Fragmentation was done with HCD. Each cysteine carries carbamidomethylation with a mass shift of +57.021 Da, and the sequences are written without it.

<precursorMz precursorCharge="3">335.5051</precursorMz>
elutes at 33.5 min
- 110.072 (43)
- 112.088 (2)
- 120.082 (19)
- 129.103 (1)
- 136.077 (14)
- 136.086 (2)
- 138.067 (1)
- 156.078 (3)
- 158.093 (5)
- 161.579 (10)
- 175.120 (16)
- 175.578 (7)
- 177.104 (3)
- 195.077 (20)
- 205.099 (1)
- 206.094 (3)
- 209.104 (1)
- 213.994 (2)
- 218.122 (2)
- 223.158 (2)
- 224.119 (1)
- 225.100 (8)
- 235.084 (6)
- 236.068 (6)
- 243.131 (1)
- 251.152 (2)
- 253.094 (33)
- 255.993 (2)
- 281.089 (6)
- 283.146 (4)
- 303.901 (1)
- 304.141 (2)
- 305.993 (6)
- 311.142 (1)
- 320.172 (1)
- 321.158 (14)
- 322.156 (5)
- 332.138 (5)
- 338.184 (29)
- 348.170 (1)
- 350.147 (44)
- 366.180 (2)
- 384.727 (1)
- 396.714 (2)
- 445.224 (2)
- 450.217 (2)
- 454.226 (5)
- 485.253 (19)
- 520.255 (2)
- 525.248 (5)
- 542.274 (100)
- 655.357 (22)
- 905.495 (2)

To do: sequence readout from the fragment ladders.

A neutral mass of 1003.493 Da follows from the precursor at m/z 335.5051 with charge 3+.

Starting from water plus a proton (19.018), the y series reads from the C-terminus:
y1 175.120: +156.102 = R
y2 338.184: +163.064 = Y
y3 485.253: +147.069 = F
y4 542.274: +57.021 = G
y5 655.357: +113.083 = L/I
The last y ion falls 349.14 short of MH+, which corresponds to a gap that could be W + Y

b-ion ladder, read starting at the N-terminus, from a single proton (1.007):
b ion 350.147: +349.140 = a gap that could be W + Y
b ion 520.255: +170.108 = a gap that could be A + V, or G + L/I
Beyond the last b ion, up to the whole peptide (MH+, less water): 466.24 = a gap, left open

Reading, N- to C-terminus: <349.140>LGFYR (unresolved stretches are given as masses). L stands for leucine or isoleucine, which have the same mass.

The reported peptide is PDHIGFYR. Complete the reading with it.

- PDH: calculated 349.139, observed 349.140
Total: 1003.488 Da calculated, 1003.493 Da from the precursor.

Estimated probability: 99%
Fragment ions: y1 175.12 | y2 338.18 | y3 485.25 | y3++ 243.13 | y4 542.27 | y5 655.36 | y6++ 396.71 | y7++ 454.23 | b3 350.15 | b3++ 175.58 | b5 520.26 | y1-NH3 158.09 | y2-H2O 320.17 | y2-NH3 321.16 | y4-NH3 525.25 | b2-H2O 195.08 | b3-H2O 332.14 | b4-H2O 445.22 | a3 322.16 | int GF-CO 177.10 | int GF 205.10 | int HI-CO 223.16 | int DH-CO 225.10 | int HI 251.15 | int DH 253.09 | int FY-CO 283.15 | int FY 311.14 | int DHI 366.18 | immonium H 110.07 | immonium R-NH3 112.09 | immonium F 120.08 | immonium Y 136.08